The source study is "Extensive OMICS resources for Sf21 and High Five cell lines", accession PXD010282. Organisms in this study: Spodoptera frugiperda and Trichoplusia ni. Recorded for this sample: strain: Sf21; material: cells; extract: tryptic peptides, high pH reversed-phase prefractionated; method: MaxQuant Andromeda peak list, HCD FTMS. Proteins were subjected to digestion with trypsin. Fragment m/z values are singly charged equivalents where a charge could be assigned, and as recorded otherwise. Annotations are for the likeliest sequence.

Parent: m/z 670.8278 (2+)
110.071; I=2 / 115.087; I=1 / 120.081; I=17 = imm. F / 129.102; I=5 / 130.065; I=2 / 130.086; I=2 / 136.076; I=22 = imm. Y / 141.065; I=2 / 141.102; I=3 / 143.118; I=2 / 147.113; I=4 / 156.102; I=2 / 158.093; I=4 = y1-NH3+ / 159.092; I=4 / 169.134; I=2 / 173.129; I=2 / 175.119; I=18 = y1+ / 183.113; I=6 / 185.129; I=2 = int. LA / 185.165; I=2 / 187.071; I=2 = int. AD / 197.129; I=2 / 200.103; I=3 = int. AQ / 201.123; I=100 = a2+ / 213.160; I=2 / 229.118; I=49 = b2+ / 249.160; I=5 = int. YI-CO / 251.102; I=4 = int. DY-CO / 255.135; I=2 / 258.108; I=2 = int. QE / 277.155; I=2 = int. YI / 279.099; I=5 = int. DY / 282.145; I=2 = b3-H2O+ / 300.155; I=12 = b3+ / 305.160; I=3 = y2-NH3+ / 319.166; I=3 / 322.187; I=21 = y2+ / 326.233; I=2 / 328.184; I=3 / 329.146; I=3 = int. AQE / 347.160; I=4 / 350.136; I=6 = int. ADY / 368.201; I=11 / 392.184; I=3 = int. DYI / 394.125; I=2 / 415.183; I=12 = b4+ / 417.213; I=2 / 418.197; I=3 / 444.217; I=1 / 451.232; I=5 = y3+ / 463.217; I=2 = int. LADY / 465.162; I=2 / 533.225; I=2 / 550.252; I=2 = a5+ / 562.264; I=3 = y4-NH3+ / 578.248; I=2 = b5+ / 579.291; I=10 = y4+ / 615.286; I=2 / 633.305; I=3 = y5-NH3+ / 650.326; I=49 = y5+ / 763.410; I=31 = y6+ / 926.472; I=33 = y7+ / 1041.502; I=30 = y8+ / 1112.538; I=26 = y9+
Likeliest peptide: DLADYIAQEFR
Posterior probability: 99%
Could also be: none found
Elemental formula: C60H89N15O20
Theoretical neutral mass: 1339.6408 Da
Precursor mass error: +0.2 ppm
Bond coverage: 9 of 10
Source protein: Heat shock 70 kDa protein 14 (SFRICE019243.2, A0A2H1WS87)
Taxon: Spodoptera frugiperda
Neutral mass: 1339.641 Da
Order taken from the database: D1-L2